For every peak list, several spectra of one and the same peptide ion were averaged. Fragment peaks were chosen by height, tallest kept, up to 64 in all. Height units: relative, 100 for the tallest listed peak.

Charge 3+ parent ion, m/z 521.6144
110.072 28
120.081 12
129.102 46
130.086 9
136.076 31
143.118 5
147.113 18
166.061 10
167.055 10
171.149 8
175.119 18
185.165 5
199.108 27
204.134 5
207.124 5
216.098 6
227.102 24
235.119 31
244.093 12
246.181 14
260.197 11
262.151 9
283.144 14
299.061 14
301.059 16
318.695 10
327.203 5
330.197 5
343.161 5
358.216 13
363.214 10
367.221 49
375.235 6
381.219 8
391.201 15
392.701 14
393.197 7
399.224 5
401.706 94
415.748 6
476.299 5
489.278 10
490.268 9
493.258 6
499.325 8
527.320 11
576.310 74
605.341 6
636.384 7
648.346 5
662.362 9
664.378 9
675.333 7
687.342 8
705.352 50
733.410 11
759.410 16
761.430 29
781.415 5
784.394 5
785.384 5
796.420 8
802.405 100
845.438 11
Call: PHKIEGVPESNISR (0.99)
Modified residues: none
Theoretical neutral mass: 1561.8213 Da
Share of listed intensity explained: 56%
Protein: Periplasmic oligopeptide-binding protein OppA (oppA, P23843)
Species: Escherichia coli
Ions assigned: immonium H 110.072; y1 175.119; internal PE-CO 199.108; a2 207.124; internal PE 227.102; b2 235.119; y2 262.151; b3 363.214; y3 375.235; b7++ 381.219; y7-H2O++ 392.701; y7-NH3++ 393.197; internal IEGV 399.224; y7++ 401.706; b4 476.299; y4 489.278; y5 576.310; b5 605.341; b6 662.362; y6-H2O 687.342; y6 705.352; b7 761.430; y7-H2O 784.394; y7-NH3 785.384; y7 802.405

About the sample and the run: The analysed material came from Escherichia coli. The experiment used HCD for fragmentation.